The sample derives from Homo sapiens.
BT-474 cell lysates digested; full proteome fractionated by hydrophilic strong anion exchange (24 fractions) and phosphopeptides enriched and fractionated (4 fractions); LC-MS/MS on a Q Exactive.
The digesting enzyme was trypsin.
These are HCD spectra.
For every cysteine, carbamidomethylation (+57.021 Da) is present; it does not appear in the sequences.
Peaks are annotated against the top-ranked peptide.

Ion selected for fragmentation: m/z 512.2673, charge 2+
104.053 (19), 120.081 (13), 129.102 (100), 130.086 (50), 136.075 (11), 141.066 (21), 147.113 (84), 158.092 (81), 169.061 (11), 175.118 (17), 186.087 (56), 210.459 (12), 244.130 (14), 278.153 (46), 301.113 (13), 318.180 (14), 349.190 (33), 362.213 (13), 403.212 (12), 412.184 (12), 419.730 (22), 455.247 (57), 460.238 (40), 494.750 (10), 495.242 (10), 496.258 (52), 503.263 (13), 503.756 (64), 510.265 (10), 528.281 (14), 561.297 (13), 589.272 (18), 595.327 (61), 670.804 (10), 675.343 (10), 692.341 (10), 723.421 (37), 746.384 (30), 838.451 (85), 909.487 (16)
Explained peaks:
147.113: y1+ +K
278.153: y2+ +M
349.190: y3+ +A
496.258: y4+ +F
595.327: y5+ +V
723.421: y6+ +K
362.213: y6++
838.451: y7+ +D
419.730: y7++
909.487: y8+ +A
455.247: y8++
186.087: b2+ +NA
301.113: b3+ +D
528.281: b5+ +KV
675.343: b6+ +F
746.384: b7+ +A
129.102: y1-H2O+
130.086: y1-NH3+
169.061: b2-NH3+
412.184: b4-NH3+
510.265: b5-H2O+
158.092: a2+
503.263: precursor-H2O++
503.756: precursor-NH3++
244.130: internal-DK
318.180: internal-VFA
104.053: immonium M
120.081: immonium F
Peptide matches: {"NADKVFAMK": "99%"}
Mods: none
Calculated monoisotopic mass: 1022.5219 Da
Protein match: Serine/threonine-protein kinase MRCK alpha (CDC42BPA, Q5VT25)
Location: 98-106
Species: Homo sapiens
Order not shown by the fragments: none